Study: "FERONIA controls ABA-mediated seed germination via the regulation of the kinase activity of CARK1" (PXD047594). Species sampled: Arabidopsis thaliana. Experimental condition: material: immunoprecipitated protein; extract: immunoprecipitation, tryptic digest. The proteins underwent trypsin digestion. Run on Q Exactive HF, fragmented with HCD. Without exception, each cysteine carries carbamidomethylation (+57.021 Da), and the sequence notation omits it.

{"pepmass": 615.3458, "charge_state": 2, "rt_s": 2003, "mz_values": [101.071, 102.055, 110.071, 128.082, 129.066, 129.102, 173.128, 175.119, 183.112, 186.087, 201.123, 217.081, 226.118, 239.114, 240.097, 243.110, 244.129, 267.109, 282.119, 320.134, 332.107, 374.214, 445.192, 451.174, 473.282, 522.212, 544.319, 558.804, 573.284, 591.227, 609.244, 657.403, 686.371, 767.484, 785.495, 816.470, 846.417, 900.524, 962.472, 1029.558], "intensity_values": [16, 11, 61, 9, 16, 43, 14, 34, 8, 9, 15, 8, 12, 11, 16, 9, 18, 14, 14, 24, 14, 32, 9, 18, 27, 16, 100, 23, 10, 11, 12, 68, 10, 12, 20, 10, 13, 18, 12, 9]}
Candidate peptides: {"KDELASLVAQR": 0.75}
Assigned peaks:
| m/z | ion |
|---|---|
| 175.119 | y1 |
| 374.214 | y3 |
| 473.282 | y4 |
| 244.129 | b2 |
| 226.118 | b2-H2O |
| 101.071 | Imm-Q |
| 102.055 | Imm-E |